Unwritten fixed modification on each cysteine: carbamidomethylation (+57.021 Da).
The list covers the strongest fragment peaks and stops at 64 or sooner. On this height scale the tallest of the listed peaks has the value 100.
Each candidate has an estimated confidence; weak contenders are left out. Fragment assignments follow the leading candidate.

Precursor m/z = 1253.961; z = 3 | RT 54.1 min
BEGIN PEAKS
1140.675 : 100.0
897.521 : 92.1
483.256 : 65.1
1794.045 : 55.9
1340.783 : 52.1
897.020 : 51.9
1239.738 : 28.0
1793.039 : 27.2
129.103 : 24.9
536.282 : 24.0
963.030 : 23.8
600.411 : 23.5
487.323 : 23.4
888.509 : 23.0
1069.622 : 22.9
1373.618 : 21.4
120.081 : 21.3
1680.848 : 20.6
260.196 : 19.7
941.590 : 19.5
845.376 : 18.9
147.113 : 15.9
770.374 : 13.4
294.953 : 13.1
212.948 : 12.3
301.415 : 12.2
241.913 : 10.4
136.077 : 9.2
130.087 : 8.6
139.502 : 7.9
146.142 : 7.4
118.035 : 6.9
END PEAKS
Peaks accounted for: 147.113 y1 | 260.196 y2 | 487.323 y4 | 600.411 y5 | 941.590 y8 | 1069.622 y9 | 1140.675 y10 | 1239.738 y11 | 1340.783 y12 | 1793.039 y17 | 897.020 y17++ | 483.256 b5 | 1373.618 b14 | 129.103 y1-H2O | 130.087 y1-NH3 | 888.509 y17-NH3++ | 120.081 immonium F | 897.521 y17++ isotope | 1794.045 y17 isotope
Sequence: APISNPGMSEAGNFGGNSFMPANGLTVAQNQVLNLIK selected as M+1, probability 80%; APISNPGMSEAGNFGGN(+0.98)SFMPANGLTVAQNQVLNLIK, probability 5%; something unlisted, probability 15%
The extra dalton could be deamidation or an isotope peak.

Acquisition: In terms of species, the sample is from Homo sapiens. The sample was digested using trypsin. The data were collected using HCD fragmentation.